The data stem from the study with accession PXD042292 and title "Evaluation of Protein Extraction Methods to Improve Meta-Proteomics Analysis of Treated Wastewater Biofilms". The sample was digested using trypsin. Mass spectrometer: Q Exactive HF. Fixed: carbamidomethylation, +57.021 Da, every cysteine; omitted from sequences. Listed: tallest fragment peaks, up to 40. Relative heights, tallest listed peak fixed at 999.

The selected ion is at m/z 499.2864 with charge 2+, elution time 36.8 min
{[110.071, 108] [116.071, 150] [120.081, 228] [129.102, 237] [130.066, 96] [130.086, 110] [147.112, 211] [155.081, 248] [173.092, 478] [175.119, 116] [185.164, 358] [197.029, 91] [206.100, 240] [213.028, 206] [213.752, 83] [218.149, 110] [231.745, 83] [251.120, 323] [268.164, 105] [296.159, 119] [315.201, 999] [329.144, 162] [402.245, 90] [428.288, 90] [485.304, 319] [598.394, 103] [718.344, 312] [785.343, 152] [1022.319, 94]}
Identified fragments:
* 147.112 = y1 +K
* 218.149 = y2 +A
* 315.201 = y3 +P
* 428.288 = y4 +L
* 485.304 = y5 +G
* 598.394 = y6 +L
* 329.144 = b3 +AEQ
* 129.102 = y1-H2O
* 130.086 = y1-NH3
* 173.092 = a2
* 268.164 = internal GLP
Likeliest peptide: AEQALGLPAK
Confidence: almost certain
Elemental formula: C44H76N12O14 | Calculated mass: 996.5604 Da | Bond coverage: 7 of 9 | Source protein: Malate synthase G (glcB, S7YFP3) | Residues: 410-419 | Taxon: Acinetobacter junii